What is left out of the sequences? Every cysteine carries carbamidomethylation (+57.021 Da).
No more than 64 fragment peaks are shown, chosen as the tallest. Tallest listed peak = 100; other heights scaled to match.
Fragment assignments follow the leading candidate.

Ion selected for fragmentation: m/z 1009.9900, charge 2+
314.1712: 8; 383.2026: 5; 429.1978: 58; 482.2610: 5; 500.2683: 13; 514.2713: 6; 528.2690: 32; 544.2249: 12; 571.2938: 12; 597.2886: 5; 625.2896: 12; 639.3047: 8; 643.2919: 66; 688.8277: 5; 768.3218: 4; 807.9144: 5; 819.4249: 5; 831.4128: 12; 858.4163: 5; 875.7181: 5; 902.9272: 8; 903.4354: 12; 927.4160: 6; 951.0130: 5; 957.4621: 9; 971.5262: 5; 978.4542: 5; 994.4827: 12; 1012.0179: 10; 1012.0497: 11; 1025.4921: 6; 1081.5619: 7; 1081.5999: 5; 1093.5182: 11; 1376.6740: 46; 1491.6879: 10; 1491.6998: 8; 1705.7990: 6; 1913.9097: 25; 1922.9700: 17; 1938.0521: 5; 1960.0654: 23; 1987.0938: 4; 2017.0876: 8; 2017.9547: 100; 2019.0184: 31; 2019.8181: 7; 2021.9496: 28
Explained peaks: 514.2713 y4 | 571.2938 y5 | 831.4128 y7 | 994.4827 y8 | 1093.5182 y9 | 1376.6740 y11 | 688.8277 y11^2+ | 1491.6998 y12 | 1705.7990 y14 | 902.9272 y15^2+ | 314.1712 b3 | 429.1978 b4 | 528.2690 b5 | 643.2919 b6 | 1025.4921 b9 | 625.2896 b6-18 | 500.2683 a5 | 903.4354 y15^2+ iso1
First choice: VDVDVDPWVYM[Oxidation]IGFGYK
Assignment confidence: 99%
Error: +7.9 ppm; Intensity explained: 47%; Observed mass: 2017.965 Da

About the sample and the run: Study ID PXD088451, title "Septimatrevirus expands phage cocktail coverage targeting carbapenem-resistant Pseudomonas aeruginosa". Digestion was done with trypsin. The mass spectrometer was timsTOF HT.